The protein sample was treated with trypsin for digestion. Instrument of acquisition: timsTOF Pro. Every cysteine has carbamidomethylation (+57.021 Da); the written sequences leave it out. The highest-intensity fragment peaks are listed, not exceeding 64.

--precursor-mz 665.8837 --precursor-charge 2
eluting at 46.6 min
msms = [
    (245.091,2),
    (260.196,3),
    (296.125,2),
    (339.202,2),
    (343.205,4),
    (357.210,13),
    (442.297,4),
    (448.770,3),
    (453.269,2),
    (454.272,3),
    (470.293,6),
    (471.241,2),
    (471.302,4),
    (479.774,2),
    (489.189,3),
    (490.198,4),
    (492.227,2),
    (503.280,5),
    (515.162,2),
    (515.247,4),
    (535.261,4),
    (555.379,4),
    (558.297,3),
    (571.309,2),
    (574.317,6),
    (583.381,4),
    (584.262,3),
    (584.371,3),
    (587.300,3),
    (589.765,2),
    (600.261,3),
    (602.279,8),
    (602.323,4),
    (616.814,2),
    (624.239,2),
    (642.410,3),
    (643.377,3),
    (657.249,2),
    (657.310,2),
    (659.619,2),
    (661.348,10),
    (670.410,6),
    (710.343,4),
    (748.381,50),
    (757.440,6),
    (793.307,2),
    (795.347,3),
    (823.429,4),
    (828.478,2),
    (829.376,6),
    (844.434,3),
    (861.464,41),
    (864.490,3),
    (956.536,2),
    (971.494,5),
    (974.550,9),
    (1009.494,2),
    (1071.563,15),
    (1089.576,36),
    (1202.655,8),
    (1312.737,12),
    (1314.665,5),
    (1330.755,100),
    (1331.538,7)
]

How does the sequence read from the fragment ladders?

The precursor, m/z 665.8837 with charge state 2+, has neutral mass 1329.753 Da.

y fragments, read from the C-terminus, starting with one water and one proton (19.018):
y2 260.196: +241.178 = perhaps K + L/I (order unknown)
y4 503.280: +243.084 = perhaps D + Q, or E + N, or G + W (order unknown)
y5 574.317: +71.037 = A
y6 661.348: +87.031 = S
y7 748.381: +87.033 = S
y8 861.464: +113.083 = L/I
y9 974.550: +113.086 = L/I
y10 1089.576: +115.026 = D
y11 1202.655: +113.079 = L/I
From the last y ion to the whole peptide (MH+): 128.11 = K

Beginning at a proton (1.007), read the b ions from the N-terminus:
b? 357.210: +356.203 = unidentified residues
b? 470.293: +113.083 = L/I
b? 583.381: +113.088 = L/I
b? 670.410: +87.029 = S
b? 757.440: +87.030 = S
b? 828.478: +71.038 = A
b? 956.536: +128.058 = Q
b? 1071.563: +115.027 = D
Spacing between the final b ion and MH+ minus water: 241.19 = perhaps K + L/I (order unknown)

Combined: KLDLLSSAQD[241.178 Da]. These steps give only the mass of each gap. Each L may be isoleucine.

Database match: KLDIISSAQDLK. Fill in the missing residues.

Gap 241.178 -> LK (241.179)
Total: 1329.750 Da calculated, 1329.753 Da from the precursor.

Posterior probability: 99%
Peak annotations: 260.196 y2; 339.202 b3-H2O; 357.210 b3; 442.297 a4; 453.269 b4-NH3; 470.293 b4; 503.280 y4; 574.317 y5; 583.381 b5; 661.348 y6; 670.410 b6; 748.381 y7; 757.440 b7; 828.478 b8; 844.434 y8-NH3; 861.464 y8; 956.536 b9; 974.550 y9; 1071.563 b10; 1089.576 y10; 1202.655 y11; 1330.755 parent